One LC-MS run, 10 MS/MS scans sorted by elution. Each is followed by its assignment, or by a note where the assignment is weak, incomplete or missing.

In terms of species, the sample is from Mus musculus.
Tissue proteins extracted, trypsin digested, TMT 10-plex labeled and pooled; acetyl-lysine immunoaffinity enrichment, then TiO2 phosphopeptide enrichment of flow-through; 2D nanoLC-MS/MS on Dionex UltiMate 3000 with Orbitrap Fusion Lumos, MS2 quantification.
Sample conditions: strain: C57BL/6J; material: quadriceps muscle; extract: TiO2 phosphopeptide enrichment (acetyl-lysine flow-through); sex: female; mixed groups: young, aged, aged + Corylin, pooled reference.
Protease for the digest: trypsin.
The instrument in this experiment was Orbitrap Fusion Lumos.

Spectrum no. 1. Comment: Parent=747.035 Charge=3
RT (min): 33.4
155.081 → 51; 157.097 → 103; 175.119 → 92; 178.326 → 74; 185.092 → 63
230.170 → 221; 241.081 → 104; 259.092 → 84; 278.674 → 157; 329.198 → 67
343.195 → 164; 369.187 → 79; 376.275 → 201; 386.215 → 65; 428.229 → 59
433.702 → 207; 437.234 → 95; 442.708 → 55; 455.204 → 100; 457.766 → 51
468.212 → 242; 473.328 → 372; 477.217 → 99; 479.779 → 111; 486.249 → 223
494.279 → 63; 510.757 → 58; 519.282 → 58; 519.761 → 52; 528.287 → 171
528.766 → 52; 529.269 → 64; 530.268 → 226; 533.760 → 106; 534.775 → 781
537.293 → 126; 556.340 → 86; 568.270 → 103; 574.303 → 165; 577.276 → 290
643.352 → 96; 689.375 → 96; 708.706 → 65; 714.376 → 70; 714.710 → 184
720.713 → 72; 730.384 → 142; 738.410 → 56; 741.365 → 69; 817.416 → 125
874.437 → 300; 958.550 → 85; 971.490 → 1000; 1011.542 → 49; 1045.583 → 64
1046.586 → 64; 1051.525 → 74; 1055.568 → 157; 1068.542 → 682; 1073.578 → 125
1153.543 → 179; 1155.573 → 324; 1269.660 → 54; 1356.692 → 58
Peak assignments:
y1 +R 175.119
y3 +PN 386.215
y5 +GS 530.268
y6 +I 643.352
y7 +S 730.384
y8 +S 817.416
y9 +G 874.437
y10 +P 971.490
y10(2+) 486.249
y11 +P 1068.542
y11(2+) 534.775
y12 +S 1155.573
y16(3+) 529.269
b5(2+) 442.708
y3-NH3 369.187
y11-NH3 1051.525
b3-H3PO4 556.340
b3-H3PO4(2+) 278.674
b4-H3PO4(2+) 343.195
b5-H2O(2+) 433.702
b6-H3PO4(2+) 437.234
b6-H2O(2+) 477.217
b7-H2O(2+) 533.760
b8-H3PO4 1073.578
b8-H2O 1153.543
b8-H3PO4(2+) 537.293
b8-H2O(2+) 577.276
precursor-H3PO4(3+) 714.376
precursor-NH3(3+) 741.365
int(PG) 155.081
int(SP-CO) 157.097
int(SP) 185.092
cleaved tag 230.170
Peptide call: [+229.1629]-RTS[+79.9663]ETSISPPGSSIGSPNR (confidence 80%); [+229.1629]-RT[+79.9663]SETSISPPGSSIGSPNR (confidence 15%)

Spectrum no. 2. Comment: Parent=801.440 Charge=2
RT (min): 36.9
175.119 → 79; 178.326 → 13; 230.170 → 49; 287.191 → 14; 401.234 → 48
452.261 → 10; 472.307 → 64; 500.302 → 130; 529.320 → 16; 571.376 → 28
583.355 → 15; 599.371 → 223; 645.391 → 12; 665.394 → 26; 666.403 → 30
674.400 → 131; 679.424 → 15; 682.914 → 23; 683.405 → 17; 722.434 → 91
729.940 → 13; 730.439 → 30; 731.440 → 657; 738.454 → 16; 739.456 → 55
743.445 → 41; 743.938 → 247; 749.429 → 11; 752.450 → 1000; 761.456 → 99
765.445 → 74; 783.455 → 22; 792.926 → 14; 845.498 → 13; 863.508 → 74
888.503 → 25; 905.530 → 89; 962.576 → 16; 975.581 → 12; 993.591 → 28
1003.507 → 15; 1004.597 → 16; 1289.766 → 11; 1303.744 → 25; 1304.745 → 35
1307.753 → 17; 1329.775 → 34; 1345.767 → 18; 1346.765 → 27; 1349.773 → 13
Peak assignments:
y1 +R 175.119
y4 +PTR 529.320
y6 +PL 739.456
y8 +PS[+79.9663] 1003.507
b1 +[+229.1629]-G 287.191
b2 +N 401.234
b3 +V 500.302
b4 +V 599.371
y6-NH3 722.434
y8-H3PO4 905.530
y9-H3PO4 1004.597
b6-H3PO4 765.445
b8-H3PO4 975.581
b11-H3PO4 1329.775
b11-H3PO4(2+) 665.394
a3 472.307
a4 571.376
precursor-H3PO4(2+) 752.450
precursor-NH3(2+) 792.926
cleaved tag 230.170
Peptide call: [+229.1629]-GNVVPS[+79.9663]PLPTRR (confidence 98%)

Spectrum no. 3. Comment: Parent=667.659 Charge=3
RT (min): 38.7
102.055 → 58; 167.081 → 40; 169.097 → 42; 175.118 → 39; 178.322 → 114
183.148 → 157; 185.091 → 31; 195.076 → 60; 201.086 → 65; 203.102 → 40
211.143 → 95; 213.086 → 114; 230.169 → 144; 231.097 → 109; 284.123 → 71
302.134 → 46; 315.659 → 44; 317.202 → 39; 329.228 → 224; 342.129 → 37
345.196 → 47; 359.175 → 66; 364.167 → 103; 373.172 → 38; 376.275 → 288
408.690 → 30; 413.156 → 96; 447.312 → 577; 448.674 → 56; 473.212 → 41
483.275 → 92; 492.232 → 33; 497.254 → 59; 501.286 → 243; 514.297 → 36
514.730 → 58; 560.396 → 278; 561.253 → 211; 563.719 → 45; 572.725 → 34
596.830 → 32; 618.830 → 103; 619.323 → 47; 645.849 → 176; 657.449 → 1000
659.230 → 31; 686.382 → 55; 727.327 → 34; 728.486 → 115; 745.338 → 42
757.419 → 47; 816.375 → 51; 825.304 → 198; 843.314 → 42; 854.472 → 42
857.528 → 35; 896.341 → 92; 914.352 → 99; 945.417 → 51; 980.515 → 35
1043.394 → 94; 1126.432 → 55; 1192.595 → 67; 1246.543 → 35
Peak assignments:
y1 +K[+229.1629] 376.275
y2 +A 447.312
y3 +L 560.396
y4 +P 657.449
y4(2+) 329.228
y5 +A 728.486
y6 +E 857.528
b1 +[+229.1629]-D 345.196
b2 +M[+15.9949] 492.232
b3 +S[+79.9663] 659.230
b5 +PS 843.314
b6 +A 914.352
b7 +E 1043.394
b3-H3PO4 561.253
b5-H3PO4 745.338
b5-H2O 825.304
b6-H3PO4 816.375
b6-H2O 896.341
b7-H3PO4 945.417
b8-H2O 1126.432
b10-H3PO4 1246.543
a1 317.202
int(PS-H2O) 167.081
int(AP) 169.097
int(PL-CO) 183.148
int(PS) 185.091
int(AE) 201.086
int(ET-CO) 203.102
int(PL) 211.143
int(ET-H2O) 213.086
int(ET) 231.097
int(AET-H2O) 284.123
int(AET) 302.134
imm E 102.055
cleaved tag 230.169
Peptide call: [+229.1629]-DM[+15.9949]S[+79.9663]PSAETEAPLAK[+229.1629] (confidence 99%)

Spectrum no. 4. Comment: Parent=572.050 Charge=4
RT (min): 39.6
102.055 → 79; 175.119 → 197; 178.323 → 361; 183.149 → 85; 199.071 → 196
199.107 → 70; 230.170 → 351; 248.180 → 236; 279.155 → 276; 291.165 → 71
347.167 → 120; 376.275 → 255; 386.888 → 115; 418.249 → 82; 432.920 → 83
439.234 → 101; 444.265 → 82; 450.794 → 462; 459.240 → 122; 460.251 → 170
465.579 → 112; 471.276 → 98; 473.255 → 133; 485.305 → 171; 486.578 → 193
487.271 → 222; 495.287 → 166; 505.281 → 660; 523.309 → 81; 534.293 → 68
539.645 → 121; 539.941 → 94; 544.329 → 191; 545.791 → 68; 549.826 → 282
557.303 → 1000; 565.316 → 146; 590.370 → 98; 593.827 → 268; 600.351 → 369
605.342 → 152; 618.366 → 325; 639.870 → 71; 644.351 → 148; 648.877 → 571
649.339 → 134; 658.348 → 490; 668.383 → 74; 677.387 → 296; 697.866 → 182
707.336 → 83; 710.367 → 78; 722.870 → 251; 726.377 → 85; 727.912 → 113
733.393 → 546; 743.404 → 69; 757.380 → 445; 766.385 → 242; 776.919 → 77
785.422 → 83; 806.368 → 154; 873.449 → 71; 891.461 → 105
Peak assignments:
y1 +R 175.119
y6(2+) 450.794
y7(2+) +S[+79.9663] 534.293
y9(2+) +TE 649.339
y10(2+) +P 697.866
y10(3+) 465.579
y11(2+) +G 726.377
b2 +[+229.1629]-ST 418.249
b3 +S 505.281
b4 +I 618.366
b5 +D 733.393
b7 +TG 891.461
y7-H3PO4(2+) 485.305
y8-H3PO4(2+) 549.826
y10-H3PO4(2+) 648.877
y11-H3PO4(2+) 677.387
y12-H3PO4(2+) 727.912
y13-H3PO4(2+) 785.422
b3-H2O 487.271
b4-H2O 600.351
b7-H2O 873.449
a4 590.370
imm E 102.055
cleaved tag 230.170
Peptide call: [+229.1629]-STSIDTGPTES[+79.9663]PASLK[+229.1629]R (confidence 98%)

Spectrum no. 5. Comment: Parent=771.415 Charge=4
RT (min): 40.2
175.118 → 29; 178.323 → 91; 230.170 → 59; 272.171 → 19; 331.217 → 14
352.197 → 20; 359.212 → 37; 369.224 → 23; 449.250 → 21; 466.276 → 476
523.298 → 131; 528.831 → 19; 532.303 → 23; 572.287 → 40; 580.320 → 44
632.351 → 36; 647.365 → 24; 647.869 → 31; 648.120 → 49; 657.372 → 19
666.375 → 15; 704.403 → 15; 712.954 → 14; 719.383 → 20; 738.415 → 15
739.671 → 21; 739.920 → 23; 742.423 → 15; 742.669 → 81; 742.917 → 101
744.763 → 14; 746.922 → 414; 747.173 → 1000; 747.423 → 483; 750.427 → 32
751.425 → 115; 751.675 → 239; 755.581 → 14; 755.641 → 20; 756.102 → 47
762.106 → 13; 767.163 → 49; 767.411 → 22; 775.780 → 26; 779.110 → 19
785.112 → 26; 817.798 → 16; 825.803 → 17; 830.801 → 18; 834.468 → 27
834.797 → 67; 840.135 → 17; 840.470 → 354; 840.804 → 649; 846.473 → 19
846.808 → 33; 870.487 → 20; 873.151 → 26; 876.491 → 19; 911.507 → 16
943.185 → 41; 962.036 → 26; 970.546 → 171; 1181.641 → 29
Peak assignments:
y1 +R 175.118
y2 +P 272.171
y3 +P 369.224
y4 +P 466.276
y10(2+) 572.287
b1 +[+229.1629]-E 359.212
b5(2+) 528.831
b14(2+) 970.546
b14(3+) 647.365
b15(3+) +G 666.375
b17(3+) +LR 756.102
b18(3+) +S 785.112
y3-NH3 352.197
y4-NH3 449.250
y6-H3PO4 632.351
y7-H3PO4 719.383
y10-H3PO4(2+) 523.298
b14-NH3(2+) 962.036
a1 331.217
precursor-H3PO4(4+) 746.922
precursor-NH3(4+) 767.163
cleaved tag 230.170
precursor-H3PO4(4+) iso1 747.173
precursor-H3PO4(4+) iso2 747.423
precursor-NH3(4+) iso1 767.411
Peptide call: [+229.1629]-EPSRK[+229.1629]PLSVSPSTDGLRSPS[+79.9663]PPPR (confidence 65%); [+229.1629]-EPSRK[+229.1629]PLSVSPSTDGLRS[+79.9663]PSPPPR (confidence 25%)

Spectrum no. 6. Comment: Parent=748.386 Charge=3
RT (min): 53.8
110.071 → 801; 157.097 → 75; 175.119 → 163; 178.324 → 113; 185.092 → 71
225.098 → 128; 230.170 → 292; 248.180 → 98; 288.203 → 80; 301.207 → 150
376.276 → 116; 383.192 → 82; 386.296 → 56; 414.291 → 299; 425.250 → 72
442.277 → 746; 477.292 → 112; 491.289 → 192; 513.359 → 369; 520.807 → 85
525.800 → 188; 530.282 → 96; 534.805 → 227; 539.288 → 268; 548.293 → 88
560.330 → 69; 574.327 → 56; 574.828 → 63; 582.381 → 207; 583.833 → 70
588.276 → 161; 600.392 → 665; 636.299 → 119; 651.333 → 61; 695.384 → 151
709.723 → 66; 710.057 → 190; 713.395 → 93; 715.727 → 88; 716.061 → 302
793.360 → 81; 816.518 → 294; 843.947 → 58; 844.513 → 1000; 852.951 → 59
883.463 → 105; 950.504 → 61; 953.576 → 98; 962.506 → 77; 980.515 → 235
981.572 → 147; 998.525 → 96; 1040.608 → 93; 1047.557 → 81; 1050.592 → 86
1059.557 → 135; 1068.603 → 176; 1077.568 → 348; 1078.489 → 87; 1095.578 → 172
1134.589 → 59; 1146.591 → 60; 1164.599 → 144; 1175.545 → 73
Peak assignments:
y1 +R 175.119
y2 +I 288.203
y4 +PG 442.277
y7 +PSS[+79.9663] 793.360
y10 +PST 1078.489
y11 +P 1175.545
y11(2+) 588.276
b1 +[+229.1629]-A 301.207
b2 +I 414.291
b3 +V 513.359
b4 +S 600.392
b6 +PF 844.513
b7 +H 981.572
b7(2+) 491.289
b8 +S 1068.603
b8(2+) 534.805
y4-NH3 425.250
y7-H3PO4 695.384
y9-H3PO4 883.463
y10-H3PO4 980.515
y11-H3PO4 1077.568
y11-H3PO4(2+) 539.288
y12-H3PO4 1164.599
y13-H3PO4(2+) 651.333
b4-H2O 582.381
b8-H2O 1050.592
b8-H2O(2+) 525.800
b9-H2O(2+) 574.327
a2 386.296
a6 816.518
a7 953.576
a8 1040.608
precursor-H3PO4(3+) 715.727
int(SP-CO) 157.097
int(SP) 185.092
int(HS) 225.098
int(PPST) 383.192
imm H 110.071
cleaved tag 230.170
b9-H2O(2+) iso1 574.828
Peptide call: [+229.1629]-AIVSPFHSPPSTPSS[+79.9663]PGIR (confidence 85%); [+229.1629]-AIVSPFHSPPST[+79.9663]PSSPGIR (confidence 5%); [+229.1629]-AIVSPFHSPPSTPS[+79.9663]SPGIR (confidence 5%)

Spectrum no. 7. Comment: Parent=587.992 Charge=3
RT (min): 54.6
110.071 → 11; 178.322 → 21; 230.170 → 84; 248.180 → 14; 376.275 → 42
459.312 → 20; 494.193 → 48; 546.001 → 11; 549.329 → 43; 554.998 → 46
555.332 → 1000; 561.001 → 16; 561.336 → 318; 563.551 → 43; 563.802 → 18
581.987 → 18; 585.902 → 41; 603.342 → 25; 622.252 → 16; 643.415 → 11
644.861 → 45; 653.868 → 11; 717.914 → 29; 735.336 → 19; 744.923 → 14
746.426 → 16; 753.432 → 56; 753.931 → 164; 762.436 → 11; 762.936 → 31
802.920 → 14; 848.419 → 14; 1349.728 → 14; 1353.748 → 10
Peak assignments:
y1 +K[+229.1629] 376.275
b2 +[+229.1629]-C[+45.9877]D 494.193
b3 +Q 622.252
b4 +L 735.336
b5 +I 848.419
b6(2+) +K[+229.1629] 603.342
y2-H3PO4 459.312
y6-H3PO4(2+) 585.902
y7-H3PO4(2+) 643.415
b7-H3PO4(2+) 644.861
precursor-H3PO4(3+) 555.332
precursor-H2O(3+) 581.987
cleaved tag 230.170
Peptide call: [+229.1629]-C[+45.9877]DQLIK[+229.1629]T[+79.9663]K[+229.1629] (confidence 99%)

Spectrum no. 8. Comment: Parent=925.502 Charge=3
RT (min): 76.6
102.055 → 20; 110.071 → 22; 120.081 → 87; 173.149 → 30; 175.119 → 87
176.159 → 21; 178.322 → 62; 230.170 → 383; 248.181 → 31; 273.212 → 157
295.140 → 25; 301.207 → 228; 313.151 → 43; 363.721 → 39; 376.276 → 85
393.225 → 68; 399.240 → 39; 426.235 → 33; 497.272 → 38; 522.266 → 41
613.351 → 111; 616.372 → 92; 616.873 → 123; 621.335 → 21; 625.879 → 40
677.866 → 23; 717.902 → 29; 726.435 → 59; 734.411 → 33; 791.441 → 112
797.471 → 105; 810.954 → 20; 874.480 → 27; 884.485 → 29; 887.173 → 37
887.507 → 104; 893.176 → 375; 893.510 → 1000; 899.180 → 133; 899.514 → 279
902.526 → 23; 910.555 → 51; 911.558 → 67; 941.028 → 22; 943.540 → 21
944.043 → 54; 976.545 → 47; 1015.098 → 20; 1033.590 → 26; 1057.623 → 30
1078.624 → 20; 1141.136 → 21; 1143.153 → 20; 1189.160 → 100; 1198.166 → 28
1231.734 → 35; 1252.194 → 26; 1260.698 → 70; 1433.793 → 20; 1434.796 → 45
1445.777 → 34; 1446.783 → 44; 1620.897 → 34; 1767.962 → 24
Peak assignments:
y1 +R 175.119
y3 +FA 393.225
y4 +E 522.266
y5 +V 621.335
y7 +GL 791.441
b1 +[+229.1629]-A 301.207
b4 +PSQ 613.351
b5 +L 726.435
b6 +A 797.471
b7 +L 910.555
b8 +F 1057.623
b12 1445.777
y8-H3PO4 874.480
y9-H3PO4 1231.734
y9-H3PO4(2+) 616.372
y11-H3PO4 1433.793
b13-NH3(2+) 893.510
b14-H3PO4(2+) 943.540
a1 273.212
int(PSQ-H2O) 295.140
int(PSQ) 313.151
int(PSQL) 426.235
int(PSQLA) 497.272
imm E 102.055
imm F 120.081
cleaved tag 230.170
y9-H3PO4(2+) iso1 616.873
b12 iso1 1446.783
Peptide call: [+229.1629]-APSQLALFSVSDK[+229.1629]T[+79.9663]GLVEFAR (confidence 99%)

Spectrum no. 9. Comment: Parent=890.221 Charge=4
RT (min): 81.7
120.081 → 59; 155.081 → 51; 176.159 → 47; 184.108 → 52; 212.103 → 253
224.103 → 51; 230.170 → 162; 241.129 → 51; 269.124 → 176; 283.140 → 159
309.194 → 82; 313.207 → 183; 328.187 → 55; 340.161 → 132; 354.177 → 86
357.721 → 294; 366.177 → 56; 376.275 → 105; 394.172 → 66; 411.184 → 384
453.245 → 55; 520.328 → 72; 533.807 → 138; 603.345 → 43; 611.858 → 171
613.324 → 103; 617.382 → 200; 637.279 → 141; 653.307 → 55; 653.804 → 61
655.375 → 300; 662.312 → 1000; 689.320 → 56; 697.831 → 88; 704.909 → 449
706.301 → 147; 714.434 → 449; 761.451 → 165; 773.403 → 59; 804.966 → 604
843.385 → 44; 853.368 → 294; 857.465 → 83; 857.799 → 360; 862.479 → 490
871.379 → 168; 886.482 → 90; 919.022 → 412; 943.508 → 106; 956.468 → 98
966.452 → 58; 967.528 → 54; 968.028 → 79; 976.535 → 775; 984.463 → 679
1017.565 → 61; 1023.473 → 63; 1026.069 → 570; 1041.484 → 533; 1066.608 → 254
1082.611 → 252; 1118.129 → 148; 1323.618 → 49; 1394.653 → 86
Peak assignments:
y1 +K[+229.1629] 376.275
y3 +GS 520.328
y4 +P 617.382
y4(2+) 309.194
y5 +P 714.434
y5(2+) 357.721
y9 1066.608
y9(2+) 533.807
y10(2+) +R 611.858
y11(2+) +S 655.375
y12(2+) +V 704.909
y13(2+) +L 761.451
y14(2+) +S 804.966
y15(2+) +D 862.479
y16(2+) +L 919.022
y17(2+) +D 976.535
y18(2+) +V 1026.069
y19(2+) +L 1082.611
y20(2+) +A 1118.129
b1 +[+229.1629]-T[+79.9663] 411.184
b3 +PE 637.279
b5 +SF 871.379
b6 +L 984.463
b7 +G 1041.484
b10 +PNA 1323.618
b11 +A 1394.653
y10-NH3(2+) 603.345
y17-H2O(2+) 967.528
y17-NH3(2+) 968.028
b4-H2O 706.301
b5-H3PO4 773.403
b5-H2O 853.368
b6-H3PO4 886.482
b6-H2O 966.452
b7-H3PO4 943.508
b7-H2O 1023.473
a5 843.385
a6 956.468
int(GP) 155.081
int(PN-CO) 184.108
int(PN) 212.103
int(GPN) 269.124
int(PNA) 283.140
int(LVD) 328.187
int(GPNA) 340.161
int(PNAA) 354.177
imm F 120.081
cleaved tag 230.170
Peptide call: [+229.1629]-T[+79.9663]PESFLGPNAALVDLDSLVSRPGPTPPGSK[+229.1629] (confidence 99%)

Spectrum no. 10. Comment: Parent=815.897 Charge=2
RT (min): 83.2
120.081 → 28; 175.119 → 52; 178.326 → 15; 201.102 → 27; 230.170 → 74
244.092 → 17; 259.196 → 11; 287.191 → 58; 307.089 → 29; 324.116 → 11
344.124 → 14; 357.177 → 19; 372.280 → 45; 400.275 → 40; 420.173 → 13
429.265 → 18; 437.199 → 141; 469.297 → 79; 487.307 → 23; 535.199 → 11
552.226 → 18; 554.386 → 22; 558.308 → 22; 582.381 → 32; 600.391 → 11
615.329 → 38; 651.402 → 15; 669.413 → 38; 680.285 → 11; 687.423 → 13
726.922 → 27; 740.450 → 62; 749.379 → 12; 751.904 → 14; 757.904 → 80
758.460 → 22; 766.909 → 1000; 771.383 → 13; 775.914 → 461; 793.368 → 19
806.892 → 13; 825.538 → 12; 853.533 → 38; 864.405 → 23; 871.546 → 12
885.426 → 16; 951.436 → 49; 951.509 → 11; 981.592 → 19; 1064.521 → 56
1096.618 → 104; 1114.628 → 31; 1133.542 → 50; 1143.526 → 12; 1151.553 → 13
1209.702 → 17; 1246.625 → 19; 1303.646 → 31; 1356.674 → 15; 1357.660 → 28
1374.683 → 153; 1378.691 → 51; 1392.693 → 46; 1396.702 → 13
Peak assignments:
y1 +R 175.119
y2 +C[+45.9877] 324.116
y3 +L 437.199
y4 +D 552.226
y5 +Q 680.285
y6 +L 793.368
y7 +A 864.405
y8 +S 951.436
y9 +L 1064.521
b1 +[+229.1629]-G 287.191
b2 +L 400.275
b7 951.509
y2-NH3 307.089
y3-NH3 420.173
y4-NH3 535.199
y10-H3PO4 1133.542
y11-H3PO4 1246.625
b3-H3PO4 469.297
b4-H3PO4 582.381
b5-H3PO4 669.413
b5-H2O 749.379
b6-H3PO4 740.450
b7-H3PO4 853.533
b8-H3PO4 981.592
b9-H3PO4 1096.618
b10-H3PO4 1209.702
a1 259.196
a2 372.280
precursor-H3PO4(2+) 766.909
precursor-H2O(2+) 806.892
int(QD) 244.092
int(LQD) 357.177
cleaved tag 230.170
Peptide call: [+229.1629]-GLS[+79.9663]LSALQDLC[+45.9877]R (confidence 98%)